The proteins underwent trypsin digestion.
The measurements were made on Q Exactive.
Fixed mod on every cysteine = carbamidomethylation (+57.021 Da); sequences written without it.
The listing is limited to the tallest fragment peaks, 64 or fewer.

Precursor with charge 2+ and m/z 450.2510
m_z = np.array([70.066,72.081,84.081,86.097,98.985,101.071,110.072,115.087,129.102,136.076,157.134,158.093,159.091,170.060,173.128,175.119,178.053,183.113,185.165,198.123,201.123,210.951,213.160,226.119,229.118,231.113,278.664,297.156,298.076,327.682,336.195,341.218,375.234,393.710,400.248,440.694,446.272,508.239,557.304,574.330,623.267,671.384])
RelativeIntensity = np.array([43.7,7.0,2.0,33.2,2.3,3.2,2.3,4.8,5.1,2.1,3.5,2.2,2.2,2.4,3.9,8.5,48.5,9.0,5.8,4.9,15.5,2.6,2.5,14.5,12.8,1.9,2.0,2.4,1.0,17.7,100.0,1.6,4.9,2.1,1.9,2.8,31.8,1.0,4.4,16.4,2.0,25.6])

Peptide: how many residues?
8 amino acid residues.

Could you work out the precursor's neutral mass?
Result 898.487 Da; calc: (m/z − 1.00728) × 2.

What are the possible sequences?
1. LDPQATVR, 99%

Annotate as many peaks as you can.
70.066 = imm P; 72.081 = imm V; 86.097 = imm L/I; 101.071 = imm Q; 158.093 = y1-NH3; 175.119 = y1; 198.123 = internal PQ-CO; 201.123 = a2; 226.119 = internal PQ; 229.118 = b2; 278.664 = y5-H2O++; 297.156 = internal PQA; 327.682 = y6-NH3++; 336.195 = y6++; 375.234 = y3; 393.710 = y7++; 446.272 = y4; 508.239 = b5-NH3; 557.304 = y5-NH3; 574.330 = y5; 671.384 = y6

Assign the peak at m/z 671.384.
The peak at m/z 671.384 is the ion y6, which here means the last 6 residues (PQATVR), charge 1+.

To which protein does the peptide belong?
Energy-dependent translational throttle protein EttA (ettA, Q9HVJ1), residues 80 to 87.